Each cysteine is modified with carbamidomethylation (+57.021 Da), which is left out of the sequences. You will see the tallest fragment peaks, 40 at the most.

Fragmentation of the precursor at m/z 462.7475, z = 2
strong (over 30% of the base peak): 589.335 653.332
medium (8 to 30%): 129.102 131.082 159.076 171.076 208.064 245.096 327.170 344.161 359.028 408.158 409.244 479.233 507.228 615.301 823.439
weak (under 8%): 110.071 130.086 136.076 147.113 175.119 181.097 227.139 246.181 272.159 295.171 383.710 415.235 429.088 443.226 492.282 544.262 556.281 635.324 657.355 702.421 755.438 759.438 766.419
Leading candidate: TGLPM[Oxidation]YVK
Conf.: 99%
Chemical formula: C42H69N9O12S; Monoisotopic mass: 923.4786 Da; Mass error: +2.0 ppm; Intensity explained: 72%; Source protein: Killer cell lectin-like receptor subfamily G member 2 (KLRG2, A4D1S0); Protein positions: 252-259; Precursor neutral mass: 923.480 Da; Residues whose order the peaks leave open: none
Fragment annotation: {"147.113": "y1", "246.181": "y2", "409.244": "y3", "556.281": "y4", "653.332": "y5", "327.170": "y5 2+", "766.419": "y6", "383.710": "y6 2+", "823.439": "y7", "159.076": "b2", "272.159": "b3", "129.102": "y1-H2O", "130.086": "y1-NH3", "492.282": "y4-CH4SO", "589.335": "y5-CH4SO", "295.171": "y5-CH4SO 2+", "702.421": "y6-CH4SO", "759.438": "y7-CH4SO", "131.082": "a2", "245.096": "internal-PM[Oxidation]", "408.158": "internal-PM[Oxidation]Y", "507.228": "internal-PM[Oxidation]YV", "136.076": "immonium Y"}

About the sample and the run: The biological material was derived from Homo sapiens. Peptides were fragmented with HCD.